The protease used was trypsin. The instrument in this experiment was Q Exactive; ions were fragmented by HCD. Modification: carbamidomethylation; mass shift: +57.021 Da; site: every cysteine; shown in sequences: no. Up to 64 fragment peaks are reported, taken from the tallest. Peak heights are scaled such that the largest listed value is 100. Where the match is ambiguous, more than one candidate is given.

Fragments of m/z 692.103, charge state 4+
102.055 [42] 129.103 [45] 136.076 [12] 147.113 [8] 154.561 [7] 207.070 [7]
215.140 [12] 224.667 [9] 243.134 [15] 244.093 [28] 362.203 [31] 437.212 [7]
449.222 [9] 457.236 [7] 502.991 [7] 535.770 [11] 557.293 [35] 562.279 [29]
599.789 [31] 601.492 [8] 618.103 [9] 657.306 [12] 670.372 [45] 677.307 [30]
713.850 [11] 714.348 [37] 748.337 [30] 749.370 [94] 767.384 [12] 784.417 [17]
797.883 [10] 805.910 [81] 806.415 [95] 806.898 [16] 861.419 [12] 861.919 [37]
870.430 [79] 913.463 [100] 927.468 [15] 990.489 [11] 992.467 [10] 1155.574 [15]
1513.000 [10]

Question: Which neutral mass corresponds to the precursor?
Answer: Neutral mass: 2764.383 Da; formula: (m/z − 1.00728) × 4.

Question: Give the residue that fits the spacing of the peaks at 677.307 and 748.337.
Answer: A residue mass of 71.037, that of alanine (A), matches the observed gap of 71.030.

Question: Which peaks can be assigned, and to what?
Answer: 147.11 y(1), 362.20 y(3), 562.28 y(5), 677.31 y(6), 748.34 y(7), 990.49 y(9), 599.79 y(11)++, 657.31 y(12)++, 713.85 y(13)++, 749.37 y(14)++, 805.91 y(15)++, 870.43 y(16)++, 557.29 b(5), 670.37 b(6), 784.42 b(7), 913.46 b(8), 457.24 b(8)++, 1155.57 b(10), 129.10 y(1)-H2O, 861.42 y(16)-H2O++, 861.92 y(16)-NH3++, 767.38 b(7)-NH3, 215.14 LE-CO internal, 243.13 LE internal, 244.09 NE internal, 437.21 ALDH internal, 102.06 immonium E, 806.42 y(15)++ M+1

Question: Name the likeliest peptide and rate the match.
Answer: KLEADINELEIALDHANKAN[Deamidated]AESQK [98%]

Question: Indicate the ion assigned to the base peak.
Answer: m/z 913.463 = b(8); the first 8 residues (KLEADINE), charge 1+.

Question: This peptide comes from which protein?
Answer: Myosin heavy chain, muscle (ANN_16030, A0ABQ8SHU0), residues 2301 to 2325.

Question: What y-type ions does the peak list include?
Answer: y1, y3, y5, y6, y7, y9, y11, y12, y13, y14, y15 and y16.